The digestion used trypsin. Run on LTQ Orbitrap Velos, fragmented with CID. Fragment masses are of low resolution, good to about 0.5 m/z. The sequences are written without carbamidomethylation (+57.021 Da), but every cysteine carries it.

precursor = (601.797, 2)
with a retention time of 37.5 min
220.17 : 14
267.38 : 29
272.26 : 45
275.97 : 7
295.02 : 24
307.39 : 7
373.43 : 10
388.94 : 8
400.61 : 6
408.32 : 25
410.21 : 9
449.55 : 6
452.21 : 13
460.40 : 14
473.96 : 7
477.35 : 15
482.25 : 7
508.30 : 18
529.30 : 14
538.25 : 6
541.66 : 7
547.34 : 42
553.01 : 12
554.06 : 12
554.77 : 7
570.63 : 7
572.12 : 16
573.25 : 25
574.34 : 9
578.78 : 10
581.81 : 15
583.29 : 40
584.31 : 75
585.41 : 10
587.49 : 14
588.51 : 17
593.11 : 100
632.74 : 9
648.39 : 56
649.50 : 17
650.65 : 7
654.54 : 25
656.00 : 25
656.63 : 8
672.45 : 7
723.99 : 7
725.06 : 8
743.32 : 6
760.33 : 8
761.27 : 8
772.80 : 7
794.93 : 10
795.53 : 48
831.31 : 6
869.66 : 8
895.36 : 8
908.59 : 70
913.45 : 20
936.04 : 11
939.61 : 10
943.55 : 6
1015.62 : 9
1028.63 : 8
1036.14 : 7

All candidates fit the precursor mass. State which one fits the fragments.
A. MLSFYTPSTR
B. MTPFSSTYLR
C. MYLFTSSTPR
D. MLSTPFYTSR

MYLFTSSTPR (C).

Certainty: 0.99
Fragment matches:
* 272.26 = y2
* 373.43 = y3
* 408.32 = b3
* 460.40 = y4
* 529.30 = y5-H2O
* 547.34 = y5
* 593.11 = precursor-H2O 2+
* 648.39 = y6
* 649.50 = y6 13C
* 743.32 = b6
* 795.53 = y7
* 908.59 = y8
* 913.45 = b8-H2O
* 1028.63 = b9